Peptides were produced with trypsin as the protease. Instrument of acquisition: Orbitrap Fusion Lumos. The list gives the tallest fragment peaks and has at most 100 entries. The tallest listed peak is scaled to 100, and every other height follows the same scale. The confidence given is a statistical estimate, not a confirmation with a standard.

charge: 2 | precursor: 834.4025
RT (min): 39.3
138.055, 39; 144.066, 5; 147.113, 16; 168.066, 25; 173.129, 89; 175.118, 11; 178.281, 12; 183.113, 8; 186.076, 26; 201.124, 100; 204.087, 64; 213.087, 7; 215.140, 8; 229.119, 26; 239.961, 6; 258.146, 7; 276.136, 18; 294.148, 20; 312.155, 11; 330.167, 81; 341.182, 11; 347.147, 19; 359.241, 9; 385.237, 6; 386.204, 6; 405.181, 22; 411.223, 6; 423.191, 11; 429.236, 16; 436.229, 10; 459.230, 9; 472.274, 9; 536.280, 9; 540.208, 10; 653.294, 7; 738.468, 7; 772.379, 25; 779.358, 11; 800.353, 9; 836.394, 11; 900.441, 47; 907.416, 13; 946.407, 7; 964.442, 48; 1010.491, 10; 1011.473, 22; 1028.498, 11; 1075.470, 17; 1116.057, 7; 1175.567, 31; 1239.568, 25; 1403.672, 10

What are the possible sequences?
TVEVFQGAGNEIEM(ox)K, confident

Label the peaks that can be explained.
{"b2": 201.124, "a2": 173.129, "b3": 330.167, "y9": 964.442, "y9-CH4SO": 900.441, "y11-CH4SO": 1175.567, "internal VE": 229.119, "y7-CH4SO": 772.379, "y11": 1239.568, "y3-H2O": 405.181, "y2": 294.148, "y2-H2O": 276.136, "y10-NH3": 1075.470, "b4": 429.236, "y1": 147.113, "y8": 907.416, "y10-CH4SO": 1028.498, "y3": 423.191, "b3-H2O": 312.155, "y6": 779.358, "y4-CH4SO": 472.274, "y4": 536.280, "b2-H2O": 183.113, "b4-H2O": 411.223}

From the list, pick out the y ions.
y1, y2, y3, y4, y6, y8, y9 and y11.

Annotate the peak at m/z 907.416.
m/z 907.416 corresponds to y8, i.e. the last 8 residues (AGNEIEMK), charge 1+.